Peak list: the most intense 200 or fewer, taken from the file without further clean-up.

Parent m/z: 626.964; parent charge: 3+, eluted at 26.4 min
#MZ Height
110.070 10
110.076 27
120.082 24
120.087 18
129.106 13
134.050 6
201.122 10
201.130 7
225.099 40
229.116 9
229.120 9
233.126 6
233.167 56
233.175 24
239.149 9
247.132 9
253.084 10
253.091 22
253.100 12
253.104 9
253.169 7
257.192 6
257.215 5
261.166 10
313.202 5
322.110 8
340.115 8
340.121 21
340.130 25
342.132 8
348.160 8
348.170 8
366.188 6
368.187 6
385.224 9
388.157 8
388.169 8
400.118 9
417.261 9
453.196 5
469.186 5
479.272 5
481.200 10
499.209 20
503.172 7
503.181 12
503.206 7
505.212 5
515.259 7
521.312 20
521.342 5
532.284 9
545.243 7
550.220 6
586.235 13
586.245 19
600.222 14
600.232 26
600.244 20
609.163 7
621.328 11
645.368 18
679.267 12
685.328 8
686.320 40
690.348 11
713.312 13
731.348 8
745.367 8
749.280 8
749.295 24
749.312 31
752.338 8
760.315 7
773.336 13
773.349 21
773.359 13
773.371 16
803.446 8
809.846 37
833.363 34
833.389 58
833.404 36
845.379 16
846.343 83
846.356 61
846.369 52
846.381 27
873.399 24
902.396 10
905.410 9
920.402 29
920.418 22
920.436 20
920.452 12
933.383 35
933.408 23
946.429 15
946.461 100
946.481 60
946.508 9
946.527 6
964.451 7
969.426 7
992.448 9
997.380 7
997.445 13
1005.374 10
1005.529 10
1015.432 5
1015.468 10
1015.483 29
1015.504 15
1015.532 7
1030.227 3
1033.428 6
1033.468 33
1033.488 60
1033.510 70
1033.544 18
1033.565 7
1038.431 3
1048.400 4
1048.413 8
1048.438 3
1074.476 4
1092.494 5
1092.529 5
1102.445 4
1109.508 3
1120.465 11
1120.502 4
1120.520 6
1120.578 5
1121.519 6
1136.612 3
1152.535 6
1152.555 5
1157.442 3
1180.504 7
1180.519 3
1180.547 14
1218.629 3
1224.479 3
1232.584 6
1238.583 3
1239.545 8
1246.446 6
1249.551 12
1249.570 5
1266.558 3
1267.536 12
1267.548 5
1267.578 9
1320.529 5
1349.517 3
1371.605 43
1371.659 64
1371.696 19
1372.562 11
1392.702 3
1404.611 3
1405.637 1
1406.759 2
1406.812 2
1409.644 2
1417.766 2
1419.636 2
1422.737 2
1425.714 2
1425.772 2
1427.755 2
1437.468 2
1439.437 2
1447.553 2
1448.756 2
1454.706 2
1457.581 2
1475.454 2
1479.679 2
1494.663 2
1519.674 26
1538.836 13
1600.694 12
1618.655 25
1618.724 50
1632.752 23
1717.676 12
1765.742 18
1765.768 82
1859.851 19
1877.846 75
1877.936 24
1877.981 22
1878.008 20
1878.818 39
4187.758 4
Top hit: IFLRDWDSPYSHDLD (firm, 99%)
Modifications: none | Monoisotopic mass: 1877.8584 Da | Matched intensity: 23% | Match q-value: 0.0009 | Species: Homo sapiens
Explained peaks:
110.070: imm H
120.082: imm F
229.120: y2-H2O
233.167: a2
247.132: y2
417.261: int. FLR
481.200: y4-H2O
499.209: y4
532.284: int. FLRD
586.245: y5
600.244: int. PYSHD
645.368: b5
749.312: y6
809.846: y13++
846.369: y7
933.383: y8
946.481: b7
1015.504: b8-H2O
1033.510: b8
1048.413: y9
1349.517: y11
1600.694: y13-H2O
1618.724: y13
1632.752: b13
1765.768: y14

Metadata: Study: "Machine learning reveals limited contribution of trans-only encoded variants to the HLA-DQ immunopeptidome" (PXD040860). Organism(s): Homo sapiens. Sample details: run type: fraction series; strain: IHW09084; material: HLA-homozygous B lymphoblastoid cells; medium: RPMI with 15% fetal bovine serum and sodium pyruvate; extract: HLA-DQ-bound peptides (SPVL3 antibody affinity eluate); fraction: RP-HPLC fraction 23. Was there a digestion step? No, the peptides were measured without protease treatment. Acquisition instrument: TripleTOF 5600.